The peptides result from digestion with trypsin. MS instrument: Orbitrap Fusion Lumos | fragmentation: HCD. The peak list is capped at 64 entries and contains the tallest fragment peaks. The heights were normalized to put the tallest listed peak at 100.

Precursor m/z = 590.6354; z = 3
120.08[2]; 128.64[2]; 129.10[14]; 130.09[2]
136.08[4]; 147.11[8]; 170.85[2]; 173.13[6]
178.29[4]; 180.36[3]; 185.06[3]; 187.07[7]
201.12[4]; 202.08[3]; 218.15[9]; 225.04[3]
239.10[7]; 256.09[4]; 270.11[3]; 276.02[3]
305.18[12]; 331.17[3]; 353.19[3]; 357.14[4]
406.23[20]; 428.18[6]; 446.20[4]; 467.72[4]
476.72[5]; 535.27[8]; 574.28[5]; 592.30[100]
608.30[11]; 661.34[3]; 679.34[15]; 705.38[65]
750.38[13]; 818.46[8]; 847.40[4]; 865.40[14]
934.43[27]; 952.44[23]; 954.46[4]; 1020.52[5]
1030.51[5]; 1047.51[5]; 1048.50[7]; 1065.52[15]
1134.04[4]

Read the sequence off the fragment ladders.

With a charge of 3+, the precursor at m/z 590.6354 amounts to 1768.884 Da as a neutral molecule.

y series, C-terminal end first, starting from the mass of water plus a proton (19.018):
y1 147.11: +128.09 = K
y2 218.15: +71.04 = A
y3 305.18: +87.03 = S
y4 406.23: +101.05 = T
y5 535.27: +129.04 = E
y6 592.30: +57.03 = G
y7 705.38: +113.08 = L/I
y8 818.46: +113.08 = L/I
y10 1020.52: +202.06 = a gap (could be A + M, or D + S, in either order)
Beyond the last y ion, up to the whole peptide (MH+): 749.37 = a stretch of undetermined residues

b ions, from the N-terminus, starting at a proton (1.007):
b? 608.30: +607.29 = a stretch of undetermined residues
b? 679.34: +71.04 = A
b? 750.38: +71.04 = A
b? 865.40: +115.02 = D
b? 952.44: +87.04 = S
b? 1065.52: +113.08 = L/I

Partial sequence: [gap 607.29]AADSLLGETSAK. Leu and Ile weigh the same, so both are written L.

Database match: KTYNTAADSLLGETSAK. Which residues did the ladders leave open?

607.29 = KTYNT (calculated 607.297)
The peptide's calculated mass is 1768.884 Da.

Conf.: high
Peak annotations:
m/z 129.10: y1-H2O
m/z 130.09: y1-NH3
m/z 136.08: Imm-Y
m/z 147.11: y1
m/z 187.07: AD internal
m/z 201.12: y2-NH3
m/z 218.15: y2
m/z 305.18: y3
m/z 331.17: b6-H2O 2+
m/z 353.19: y7 2+
m/z 406.23: y4
m/z 467.72: b9-H2O 2+
m/z 476.72: b9 2+
m/z 535.27: y5
m/z 574.28: y6-H2O
m/z 592.30: y6
m/z 608.30: b5
m/z 661.34: b6-H2O
m/z 679.34: b6
m/z 705.38: y7
m/z 750.38: b7
m/z 818.46: y8
m/z 847.40: b8-H2O
m/z 865.40: b8
m/z 934.43: b9-H2O
m/z 952.44: b9
m/z 1020.52: y10
m/z 1047.51: b10-H2O
m/z 1048.50: b10-NH3
m/z 1065.52: b10